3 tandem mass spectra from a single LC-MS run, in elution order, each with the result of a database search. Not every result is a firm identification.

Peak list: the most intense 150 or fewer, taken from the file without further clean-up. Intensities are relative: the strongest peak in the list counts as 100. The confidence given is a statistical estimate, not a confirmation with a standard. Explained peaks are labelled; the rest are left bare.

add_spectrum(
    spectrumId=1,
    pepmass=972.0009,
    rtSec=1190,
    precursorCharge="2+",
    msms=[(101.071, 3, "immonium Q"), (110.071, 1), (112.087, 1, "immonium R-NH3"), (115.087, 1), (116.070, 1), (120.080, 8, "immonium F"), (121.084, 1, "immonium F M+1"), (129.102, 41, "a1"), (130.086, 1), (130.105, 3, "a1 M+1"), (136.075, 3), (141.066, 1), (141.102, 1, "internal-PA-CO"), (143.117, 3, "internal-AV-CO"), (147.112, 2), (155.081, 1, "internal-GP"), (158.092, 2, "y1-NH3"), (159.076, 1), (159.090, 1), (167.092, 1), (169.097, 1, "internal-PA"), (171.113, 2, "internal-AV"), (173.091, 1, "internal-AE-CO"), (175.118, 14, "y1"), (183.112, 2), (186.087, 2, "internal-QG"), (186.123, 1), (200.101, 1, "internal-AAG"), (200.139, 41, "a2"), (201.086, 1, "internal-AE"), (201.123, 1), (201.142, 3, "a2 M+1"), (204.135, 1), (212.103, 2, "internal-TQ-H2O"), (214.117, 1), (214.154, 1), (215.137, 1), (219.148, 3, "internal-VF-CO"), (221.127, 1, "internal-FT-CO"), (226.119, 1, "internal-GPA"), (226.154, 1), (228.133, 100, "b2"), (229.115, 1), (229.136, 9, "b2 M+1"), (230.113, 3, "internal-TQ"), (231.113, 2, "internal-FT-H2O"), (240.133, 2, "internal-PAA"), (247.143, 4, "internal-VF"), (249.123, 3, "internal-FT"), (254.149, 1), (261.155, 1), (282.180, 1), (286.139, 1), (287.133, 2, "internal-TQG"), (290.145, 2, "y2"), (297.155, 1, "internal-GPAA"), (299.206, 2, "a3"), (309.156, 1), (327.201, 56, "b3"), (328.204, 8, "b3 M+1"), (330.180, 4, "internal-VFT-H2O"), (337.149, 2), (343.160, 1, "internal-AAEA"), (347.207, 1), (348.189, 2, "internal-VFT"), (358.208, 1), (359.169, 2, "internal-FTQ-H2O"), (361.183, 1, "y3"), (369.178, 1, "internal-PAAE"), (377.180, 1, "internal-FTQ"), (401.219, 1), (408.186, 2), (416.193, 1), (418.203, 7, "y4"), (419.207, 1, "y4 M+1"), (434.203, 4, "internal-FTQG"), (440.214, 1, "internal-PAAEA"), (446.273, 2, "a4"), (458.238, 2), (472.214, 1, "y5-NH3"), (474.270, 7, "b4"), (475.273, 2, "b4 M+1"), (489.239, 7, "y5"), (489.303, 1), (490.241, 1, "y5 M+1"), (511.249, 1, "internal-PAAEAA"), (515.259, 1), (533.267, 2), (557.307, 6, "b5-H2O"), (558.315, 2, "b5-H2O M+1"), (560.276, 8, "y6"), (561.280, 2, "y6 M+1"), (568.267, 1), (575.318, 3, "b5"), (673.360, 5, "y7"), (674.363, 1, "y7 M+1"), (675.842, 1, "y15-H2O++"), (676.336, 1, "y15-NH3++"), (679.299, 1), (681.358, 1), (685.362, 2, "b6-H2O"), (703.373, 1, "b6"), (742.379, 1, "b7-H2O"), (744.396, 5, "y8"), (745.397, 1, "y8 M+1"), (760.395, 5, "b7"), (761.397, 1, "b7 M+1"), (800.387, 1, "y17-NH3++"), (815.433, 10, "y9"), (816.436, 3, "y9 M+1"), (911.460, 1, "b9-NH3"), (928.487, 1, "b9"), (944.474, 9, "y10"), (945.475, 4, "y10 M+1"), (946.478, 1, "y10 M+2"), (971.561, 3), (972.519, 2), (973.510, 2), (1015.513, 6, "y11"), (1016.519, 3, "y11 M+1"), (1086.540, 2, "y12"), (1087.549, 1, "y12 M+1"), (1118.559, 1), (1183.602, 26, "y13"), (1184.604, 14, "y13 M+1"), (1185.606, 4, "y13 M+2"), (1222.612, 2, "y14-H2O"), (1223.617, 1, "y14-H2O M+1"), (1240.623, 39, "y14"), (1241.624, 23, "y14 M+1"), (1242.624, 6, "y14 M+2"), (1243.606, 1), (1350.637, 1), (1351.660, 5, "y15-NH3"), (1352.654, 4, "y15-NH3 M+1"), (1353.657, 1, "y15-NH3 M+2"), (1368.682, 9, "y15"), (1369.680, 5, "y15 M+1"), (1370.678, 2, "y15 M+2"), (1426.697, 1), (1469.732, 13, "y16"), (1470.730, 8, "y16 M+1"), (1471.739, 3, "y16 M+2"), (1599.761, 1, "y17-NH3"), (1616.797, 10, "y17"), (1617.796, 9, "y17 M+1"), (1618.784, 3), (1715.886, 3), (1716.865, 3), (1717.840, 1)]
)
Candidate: [+57.0215]-VAVFTQGPAAEAALAAGADR (medium)

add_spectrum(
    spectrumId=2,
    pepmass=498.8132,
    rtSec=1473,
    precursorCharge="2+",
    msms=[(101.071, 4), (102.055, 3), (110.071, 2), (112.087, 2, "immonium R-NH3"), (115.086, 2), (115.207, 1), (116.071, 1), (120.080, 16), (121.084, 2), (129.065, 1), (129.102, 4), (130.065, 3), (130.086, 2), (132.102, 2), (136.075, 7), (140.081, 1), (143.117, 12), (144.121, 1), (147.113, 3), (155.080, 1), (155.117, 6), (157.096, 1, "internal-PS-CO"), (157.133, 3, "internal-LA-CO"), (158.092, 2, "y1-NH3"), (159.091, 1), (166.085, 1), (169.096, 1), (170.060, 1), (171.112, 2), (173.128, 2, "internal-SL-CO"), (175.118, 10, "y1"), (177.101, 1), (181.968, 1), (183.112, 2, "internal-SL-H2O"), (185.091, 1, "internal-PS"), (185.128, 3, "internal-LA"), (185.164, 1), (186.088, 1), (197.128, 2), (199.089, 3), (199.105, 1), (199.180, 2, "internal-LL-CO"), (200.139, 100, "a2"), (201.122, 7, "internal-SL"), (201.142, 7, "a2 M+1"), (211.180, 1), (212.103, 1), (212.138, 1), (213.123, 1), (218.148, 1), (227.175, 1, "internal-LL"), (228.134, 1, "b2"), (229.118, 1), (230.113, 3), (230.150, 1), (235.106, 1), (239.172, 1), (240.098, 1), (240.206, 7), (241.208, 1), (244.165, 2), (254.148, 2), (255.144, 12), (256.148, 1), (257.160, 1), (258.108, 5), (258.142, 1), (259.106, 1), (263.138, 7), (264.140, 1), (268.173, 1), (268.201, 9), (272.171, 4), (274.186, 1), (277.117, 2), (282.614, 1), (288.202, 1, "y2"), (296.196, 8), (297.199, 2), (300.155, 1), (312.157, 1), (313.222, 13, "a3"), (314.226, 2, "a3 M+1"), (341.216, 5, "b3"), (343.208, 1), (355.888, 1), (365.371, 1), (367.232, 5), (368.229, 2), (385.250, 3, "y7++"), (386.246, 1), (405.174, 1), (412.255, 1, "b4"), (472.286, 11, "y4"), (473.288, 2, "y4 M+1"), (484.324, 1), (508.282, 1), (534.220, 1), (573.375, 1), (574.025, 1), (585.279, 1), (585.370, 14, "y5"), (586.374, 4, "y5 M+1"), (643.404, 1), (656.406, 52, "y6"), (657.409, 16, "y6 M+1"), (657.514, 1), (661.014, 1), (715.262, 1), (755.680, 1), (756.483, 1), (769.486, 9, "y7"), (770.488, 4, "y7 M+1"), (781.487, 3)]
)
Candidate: [+57.0215]-GLLALPSLR (medium)

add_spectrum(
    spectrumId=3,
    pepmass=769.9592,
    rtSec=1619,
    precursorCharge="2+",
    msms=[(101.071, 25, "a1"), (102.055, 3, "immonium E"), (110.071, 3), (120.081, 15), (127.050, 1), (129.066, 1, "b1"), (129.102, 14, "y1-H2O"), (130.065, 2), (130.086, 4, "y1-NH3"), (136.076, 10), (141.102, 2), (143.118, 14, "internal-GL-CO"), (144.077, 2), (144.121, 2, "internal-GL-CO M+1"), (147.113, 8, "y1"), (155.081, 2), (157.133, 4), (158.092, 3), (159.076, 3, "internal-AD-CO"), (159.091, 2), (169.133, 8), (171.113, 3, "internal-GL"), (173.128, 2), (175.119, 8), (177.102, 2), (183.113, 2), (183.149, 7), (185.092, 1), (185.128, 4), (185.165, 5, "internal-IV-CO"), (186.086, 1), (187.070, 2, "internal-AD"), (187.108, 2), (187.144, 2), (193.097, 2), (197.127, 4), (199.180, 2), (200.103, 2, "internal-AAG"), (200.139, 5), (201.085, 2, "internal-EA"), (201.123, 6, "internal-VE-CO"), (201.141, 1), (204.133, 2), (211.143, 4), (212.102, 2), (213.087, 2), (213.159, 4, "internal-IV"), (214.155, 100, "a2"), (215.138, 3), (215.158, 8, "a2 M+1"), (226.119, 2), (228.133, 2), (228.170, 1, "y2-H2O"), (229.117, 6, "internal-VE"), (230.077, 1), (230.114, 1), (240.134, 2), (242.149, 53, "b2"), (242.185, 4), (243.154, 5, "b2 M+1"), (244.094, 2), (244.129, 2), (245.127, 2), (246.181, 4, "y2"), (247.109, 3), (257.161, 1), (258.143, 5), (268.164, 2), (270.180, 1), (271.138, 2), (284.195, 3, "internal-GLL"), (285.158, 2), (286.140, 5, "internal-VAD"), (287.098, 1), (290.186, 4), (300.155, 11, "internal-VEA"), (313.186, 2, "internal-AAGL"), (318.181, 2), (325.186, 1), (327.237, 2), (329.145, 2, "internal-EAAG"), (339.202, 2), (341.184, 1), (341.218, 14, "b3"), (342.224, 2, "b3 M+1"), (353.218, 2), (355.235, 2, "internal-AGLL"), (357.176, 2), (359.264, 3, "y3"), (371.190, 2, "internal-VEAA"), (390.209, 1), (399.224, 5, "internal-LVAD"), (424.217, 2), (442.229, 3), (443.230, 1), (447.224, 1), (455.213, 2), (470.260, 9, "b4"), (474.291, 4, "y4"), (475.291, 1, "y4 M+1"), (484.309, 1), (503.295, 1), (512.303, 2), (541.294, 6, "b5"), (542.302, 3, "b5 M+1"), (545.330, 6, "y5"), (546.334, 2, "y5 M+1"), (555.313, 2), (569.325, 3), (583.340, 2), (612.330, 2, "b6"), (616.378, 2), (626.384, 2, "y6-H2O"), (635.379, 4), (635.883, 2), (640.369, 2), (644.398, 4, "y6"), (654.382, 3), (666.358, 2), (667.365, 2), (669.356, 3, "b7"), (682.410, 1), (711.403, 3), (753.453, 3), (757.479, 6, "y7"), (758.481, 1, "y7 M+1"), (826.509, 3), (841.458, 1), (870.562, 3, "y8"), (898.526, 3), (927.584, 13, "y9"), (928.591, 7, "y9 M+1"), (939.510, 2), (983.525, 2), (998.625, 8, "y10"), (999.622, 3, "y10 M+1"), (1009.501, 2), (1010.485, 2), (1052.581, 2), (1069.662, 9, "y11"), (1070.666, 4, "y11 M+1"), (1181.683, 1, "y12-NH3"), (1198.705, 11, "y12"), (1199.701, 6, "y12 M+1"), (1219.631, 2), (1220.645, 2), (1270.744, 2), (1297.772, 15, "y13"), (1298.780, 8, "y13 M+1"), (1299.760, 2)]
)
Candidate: [+57.0215]-AIVEAAGLLVADIVK (medium)

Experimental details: The proteins underwent trypsin digestion. MS2 spectra: HCD, acquired on Q Exactive HF.